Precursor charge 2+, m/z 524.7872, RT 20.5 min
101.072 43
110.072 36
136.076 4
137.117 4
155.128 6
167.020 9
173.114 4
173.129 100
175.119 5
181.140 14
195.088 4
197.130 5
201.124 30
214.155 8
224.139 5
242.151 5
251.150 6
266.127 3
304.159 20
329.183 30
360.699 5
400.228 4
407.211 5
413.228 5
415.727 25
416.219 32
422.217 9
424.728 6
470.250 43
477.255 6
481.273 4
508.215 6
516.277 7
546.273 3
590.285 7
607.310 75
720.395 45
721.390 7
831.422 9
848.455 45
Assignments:
181.140	y1
413.228	y3
470.250	y4
607.310	y5
304.159	y5++
720.395	y6
360.699	y6++
848.455	y7
424.728	y7++
481.273	y8++
201.124	b2
329.183	b3
590.285	y5-NH3
831.422	y7-NH3
415.727	y7-H2O++
416.219	y7-NH3++
173.129	a2
516.277	prec-NH3++
195.088	HG internal
214.155	IQ-CO internal
242.151	IQ internal
251.150	IH internal
101.072	imm Q
110.072	imm H
ID: SIQIHGTMR(+6) [near certain]
Formula: C37[13C]6H75N15O13S
Mass error: +0.7 ppm
Matched intensity: 88%
Cleavages seen: 7 of 8
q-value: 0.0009
Protein's organism: Homo sapiens
Neutral mass: 1047.560 Da
Residues whose order the peaks leave open: T7-M8

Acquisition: The sample is from Homo sapiens. Recorded for this sample: strain: SNU-16; material: cells; health: stomach cancer; fraction: fraction 6. The enzyme used for digestion was trypsin. Recorded with HCD fragmentation (instrument: Q Exactive).